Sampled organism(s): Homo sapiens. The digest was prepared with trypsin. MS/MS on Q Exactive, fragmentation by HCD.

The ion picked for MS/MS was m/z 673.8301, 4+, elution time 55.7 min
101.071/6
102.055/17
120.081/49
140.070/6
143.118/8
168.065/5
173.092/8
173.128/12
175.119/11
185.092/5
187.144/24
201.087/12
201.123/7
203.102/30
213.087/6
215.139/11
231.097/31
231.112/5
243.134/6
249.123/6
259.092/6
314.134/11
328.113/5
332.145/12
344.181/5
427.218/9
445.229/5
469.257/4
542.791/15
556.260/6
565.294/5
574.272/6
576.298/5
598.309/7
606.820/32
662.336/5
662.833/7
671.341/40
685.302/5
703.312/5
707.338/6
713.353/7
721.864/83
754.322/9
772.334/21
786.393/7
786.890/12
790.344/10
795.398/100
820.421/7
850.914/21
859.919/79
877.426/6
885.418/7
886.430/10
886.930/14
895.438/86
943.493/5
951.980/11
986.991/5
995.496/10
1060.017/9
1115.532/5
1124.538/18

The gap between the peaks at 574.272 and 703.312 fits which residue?
The difference is 129.040, which corresponds to glutamate (E), residue mass 129.043.

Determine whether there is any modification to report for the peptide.
No modifications to list.

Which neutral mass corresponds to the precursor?
Taking the proton mass 1.00728 off the m/z and then multiplying by 4 gives 2691.291 Da.

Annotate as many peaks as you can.
ion	m/z
y12++	795.398
y14++	895.438
y11++	721.864
y13++	859.919
Imm-F	120.081
y10++	671.341
y9++	606.820
b2	231.097
a2	203.102
internal TI-CO	187.144
y13-H2O++	850.914
b7-H2O	772.334
Imm-E	102.055
y8++	542.791
y14-NH3++	886.930
internal AE	201.087
y12-NH3++	786.890
internal SL-CO	173.128
b3	332.145
y1	175.119
b3-H2O	314.134
y15++	951.980
internal TI	215.139
y16++	995.496
b7	790.344
y14-H2O++	886.430
y17++	1060.017
b4-H2O	427.218
internal AE-CO	173.092
b8-H2O	885.418
y10-NH3++	662.833
internal SL	201.123
y11-NH3++	713.353
y12-H2O++	786.393
y9-NH3++	598.309
Imm-Q	101.071
b2-H2O	213.087
b5	574.272
internal IE	243.134
internal FT	249.123
b5-H2O	556.260
internal EE	259.092
internal ETI	344.181
y10-H2O++	662.336
internal FT-H2O	231.112
b6-H2O	685.302
b4	445.229
y4-NH3	565.294
b6	703.312
y16-NH3++	986.991
y7++	469.257

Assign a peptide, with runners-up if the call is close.
TETIEESLAEFTEQFNQLHNRR (prob. 0.99)

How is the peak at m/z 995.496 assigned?
The signal at m/z 995.496 is annotated y16++: the last 16 residues (SLAEFTEQFNQLHNRR), charge 2+.

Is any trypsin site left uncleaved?
1, after R21.

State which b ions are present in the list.
b2, b3, b4, b5, b6 and b7.

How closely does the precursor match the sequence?
The calculated value is m/z 673.8295, and the resulting error is +0.9 ppm.